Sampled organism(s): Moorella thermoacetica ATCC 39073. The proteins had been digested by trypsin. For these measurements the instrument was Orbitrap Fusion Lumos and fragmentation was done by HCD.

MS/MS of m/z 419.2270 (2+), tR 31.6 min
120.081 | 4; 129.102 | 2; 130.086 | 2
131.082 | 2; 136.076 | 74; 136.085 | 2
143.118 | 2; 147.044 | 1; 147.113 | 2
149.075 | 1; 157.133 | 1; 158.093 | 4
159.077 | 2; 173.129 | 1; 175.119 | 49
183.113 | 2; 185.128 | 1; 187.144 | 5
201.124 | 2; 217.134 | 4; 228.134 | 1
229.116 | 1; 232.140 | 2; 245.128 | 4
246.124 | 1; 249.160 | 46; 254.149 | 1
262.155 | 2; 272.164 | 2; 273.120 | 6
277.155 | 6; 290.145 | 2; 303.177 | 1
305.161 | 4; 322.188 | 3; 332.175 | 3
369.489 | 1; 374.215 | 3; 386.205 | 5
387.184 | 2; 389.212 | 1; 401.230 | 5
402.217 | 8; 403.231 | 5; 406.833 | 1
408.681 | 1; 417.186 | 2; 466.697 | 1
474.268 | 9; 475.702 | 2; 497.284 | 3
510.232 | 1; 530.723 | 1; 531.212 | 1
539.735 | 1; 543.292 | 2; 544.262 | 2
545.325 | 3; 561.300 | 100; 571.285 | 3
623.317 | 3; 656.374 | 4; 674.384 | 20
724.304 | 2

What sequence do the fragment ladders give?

Given a precursor m/z of 419.2270 and a charge of 2+, the neutral mass equals 836.439 Da.

y ions in order from the C-terminus, measured from water plus a proton (19.018):
y1 175.119: +156.101 = R
y2 290.145: +115.026 = D
y3 403.231: +113.086 = L/I
y4 474.268: +71.037 = A
y5 561.300: +87.032 = S
y6 674.384: +113.084 = L/I
Intact peptide (MH+) less the final y ion: 163.06 = Y

Match = YLSALDR, mass (calc.) = 836.439 Da. Caveat: nothing in these steps tells L from I.

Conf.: firm, 99%
Labelled peaks: 131.08 SA-CO internal | 136.08 immonium Y | 157.13 AL-CO internal | 158.09 y1-NH3 | 159.08 SA internal | 173.13 LS-CO internal | 175.12 y1 | 183.11 LS-H2O internal | 185.13 AL internal | 201.12 LS internal | 229.12 LD internal | 249.16 a2 | 273.12 y2-NH3 | 277.16 b2 | 290.15 y2 | 386.21 y3-NH3 | 403.23 y3 | 474.27 y4 | 543.29 y5-H2O | 561.30 y5 | 656.37 y6-H2O | 674.38 y6